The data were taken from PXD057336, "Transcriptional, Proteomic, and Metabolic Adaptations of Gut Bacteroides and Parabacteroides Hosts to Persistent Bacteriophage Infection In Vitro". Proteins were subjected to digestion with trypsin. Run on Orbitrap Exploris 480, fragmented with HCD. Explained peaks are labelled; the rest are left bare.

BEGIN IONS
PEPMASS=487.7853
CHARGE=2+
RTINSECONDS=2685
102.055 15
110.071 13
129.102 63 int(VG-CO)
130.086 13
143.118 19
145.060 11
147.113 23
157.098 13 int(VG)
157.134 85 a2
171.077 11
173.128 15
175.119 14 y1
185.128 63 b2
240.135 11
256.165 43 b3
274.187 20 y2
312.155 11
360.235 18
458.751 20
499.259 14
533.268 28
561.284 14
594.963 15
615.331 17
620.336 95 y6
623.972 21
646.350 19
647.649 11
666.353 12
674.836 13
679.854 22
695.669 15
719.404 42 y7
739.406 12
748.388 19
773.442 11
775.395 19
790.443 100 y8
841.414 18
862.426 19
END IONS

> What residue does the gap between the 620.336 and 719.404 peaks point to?
The interval measures 99.068 and matches valine (V), residue mass 99.068.

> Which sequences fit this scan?
  AIAVGTTSVR, 99%

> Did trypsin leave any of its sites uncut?
No.

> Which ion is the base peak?
The identity of the m/z 790.443 peak is y8: the last 8 residues (AVGTTSVR), charge 1+.

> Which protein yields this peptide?
S-adenosylmethionine:tRNA ribosyltransferase-isomerase (queA_1, A0A6N2VHS7, Bacteroides intestinalis), residues 279 to 288; it is shared, with other genes numbering 12.

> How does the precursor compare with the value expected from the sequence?
The calculated m/z is 487.7851, so the error is +0.4 ppm.